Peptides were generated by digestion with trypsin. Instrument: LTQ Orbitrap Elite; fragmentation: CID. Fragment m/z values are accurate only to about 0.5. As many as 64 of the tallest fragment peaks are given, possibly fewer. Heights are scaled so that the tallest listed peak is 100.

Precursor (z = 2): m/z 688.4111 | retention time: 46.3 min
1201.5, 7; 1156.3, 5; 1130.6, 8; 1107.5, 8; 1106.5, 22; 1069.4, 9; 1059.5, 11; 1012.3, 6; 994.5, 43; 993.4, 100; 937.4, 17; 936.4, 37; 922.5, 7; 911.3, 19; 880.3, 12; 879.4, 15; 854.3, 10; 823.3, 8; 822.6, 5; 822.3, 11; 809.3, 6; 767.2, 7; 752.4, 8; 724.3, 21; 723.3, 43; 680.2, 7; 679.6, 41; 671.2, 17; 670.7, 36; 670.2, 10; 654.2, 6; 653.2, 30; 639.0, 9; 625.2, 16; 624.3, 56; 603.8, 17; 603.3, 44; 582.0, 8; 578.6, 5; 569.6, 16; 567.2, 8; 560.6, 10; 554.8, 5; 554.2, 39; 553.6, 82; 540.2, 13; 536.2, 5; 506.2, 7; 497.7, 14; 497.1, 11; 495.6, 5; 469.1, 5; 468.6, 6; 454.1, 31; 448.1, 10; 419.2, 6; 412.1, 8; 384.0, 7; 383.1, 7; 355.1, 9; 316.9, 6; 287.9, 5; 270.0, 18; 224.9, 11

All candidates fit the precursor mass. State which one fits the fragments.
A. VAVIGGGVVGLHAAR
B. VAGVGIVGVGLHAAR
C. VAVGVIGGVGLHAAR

Candidate A.

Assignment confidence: 99%
Annotated peaks:
993.4: y(11)
553.6: y(12)^2+
624.3: y(6)
603.3: y(13)^2+
723.3: y(7)
994.5: y(11) isotope
679.6: precursor-18^2+
554.2: b(7)
936.4: y(10)
454.1: y(4)
653.2: b(8)
1106.5: y(12)
724.3: y(7) isotope
270.0: b(3)
937.4: y(10) isotope
625.2: y(6) isotope
879.4: y(9)
497.7: y(11)^2+
1059.5: b(12)
822.3: y(8)
355.1: a(4)
639.0: y(14)^2+
567.2: y(5)
752.4: b(9)
1130.6: b(13)
1107.5: y(12) isotope
1201.5: b(14)
922.5: b(11)
383.1: b(4)
468.6: y(10)^2+
809.3: b(10)
654.2: b(8) isotope
316.9: y(3)
536.2: b(7)-18